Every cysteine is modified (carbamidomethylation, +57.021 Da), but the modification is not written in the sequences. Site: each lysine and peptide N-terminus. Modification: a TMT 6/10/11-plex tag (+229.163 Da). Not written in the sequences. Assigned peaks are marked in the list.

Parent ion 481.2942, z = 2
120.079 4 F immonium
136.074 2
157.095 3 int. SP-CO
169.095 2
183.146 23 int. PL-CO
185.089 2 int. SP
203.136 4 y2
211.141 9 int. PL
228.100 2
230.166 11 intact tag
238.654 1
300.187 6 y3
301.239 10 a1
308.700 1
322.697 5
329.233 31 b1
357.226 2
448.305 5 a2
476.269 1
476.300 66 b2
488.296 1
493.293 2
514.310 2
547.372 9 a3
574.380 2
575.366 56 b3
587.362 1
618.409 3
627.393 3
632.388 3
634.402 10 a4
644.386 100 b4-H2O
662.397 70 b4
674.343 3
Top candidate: VFVSPLA
Reliability: 0.95
Modified residues: only the fixed ones
Formula: C44[13C]4H77N8[15N]O11
Mass error: -11.3 ppm
Protein's organism: Mus musculus
Observed mass: 960.574 Da
Peptide ends: one end was not made by the enzyme

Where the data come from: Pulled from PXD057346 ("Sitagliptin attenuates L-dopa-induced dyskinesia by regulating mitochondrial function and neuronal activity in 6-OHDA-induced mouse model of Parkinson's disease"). Sampled organism(s): Mus musculus. Recorded for this sample: run type: fraction series; material: striatum; mixed conditions: vehicle + L-dopa and sitagliptin + L-dopa; fraction: fraction 07. Cleavage enzyme: trypsin. Recorded with HCD fragmentation (instrument: Orbitrap Exploris 240).